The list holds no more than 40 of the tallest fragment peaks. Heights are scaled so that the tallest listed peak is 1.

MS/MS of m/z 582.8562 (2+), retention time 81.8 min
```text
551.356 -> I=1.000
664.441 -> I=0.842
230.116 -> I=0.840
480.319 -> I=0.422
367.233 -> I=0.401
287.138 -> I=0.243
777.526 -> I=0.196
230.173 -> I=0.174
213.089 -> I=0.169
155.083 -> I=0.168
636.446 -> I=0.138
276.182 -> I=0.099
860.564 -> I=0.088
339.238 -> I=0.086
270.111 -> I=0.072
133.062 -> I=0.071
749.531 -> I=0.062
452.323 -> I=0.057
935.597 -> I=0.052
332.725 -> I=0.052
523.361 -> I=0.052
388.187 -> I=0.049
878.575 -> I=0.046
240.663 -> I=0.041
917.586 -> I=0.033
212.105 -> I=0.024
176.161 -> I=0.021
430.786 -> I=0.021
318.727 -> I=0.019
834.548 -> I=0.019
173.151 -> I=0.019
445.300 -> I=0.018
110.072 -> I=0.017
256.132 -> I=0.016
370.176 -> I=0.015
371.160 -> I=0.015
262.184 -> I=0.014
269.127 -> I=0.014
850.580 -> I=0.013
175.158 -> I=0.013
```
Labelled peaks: 133.062 y1, 230.116 y2, 287.138 y3, 388.187 y4, 367.233 b1, 480.319 b2, 551.356 b3, 664.441 b4, 332.725 b4^2, 777.526 b5, 878.575 b6, 935.597 b7, 212.105 y2-H2O, 213.089 y2-NH3, 269.127 y3-H2O, 270.111 y3-NH3, 370.176 y4-H2O, 371.160 y4-NH3, 860.564 b6-H2O, 430.786 b6-H2O^2, 917.586 b7-H2O, 339.238 a1, 452.323 a2, 523.361 a3, 636.446 a4, 749.531 a5, 850.580 a6, 155.083 int GP, 256.132 int TGP, 110.072 imm. H, 230.173 intact tag
Best candidate: [TMT6plex]-HLALITGPN [high]
Theoretical neutral mass: 1163.6865 Da
Precursor mass error: +9.7 ppm
Bonds covered: 8 of 8
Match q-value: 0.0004
Protein match: DNA mismatch repair protein MutS (mutS, Q24X61)
Location: 607-615
Peptide ends: one end was not made by the enzyme
Order not shown by the fragments: none

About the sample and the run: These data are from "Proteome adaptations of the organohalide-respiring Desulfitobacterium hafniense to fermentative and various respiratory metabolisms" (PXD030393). The analysed material came from Desulfitobacterium hafniense DCB-2. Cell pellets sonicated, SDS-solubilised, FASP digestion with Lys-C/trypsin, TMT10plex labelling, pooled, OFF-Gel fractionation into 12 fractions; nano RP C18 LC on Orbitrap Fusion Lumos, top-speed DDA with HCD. Recorded for this sample: strain: DCB-2; material: cells; extract: OFF-Gel peptide fraction; fraction: 09. Digestion: trypsin. The instrument was Orbitrap Fusion Lumos, and the fragmentation method was HCD.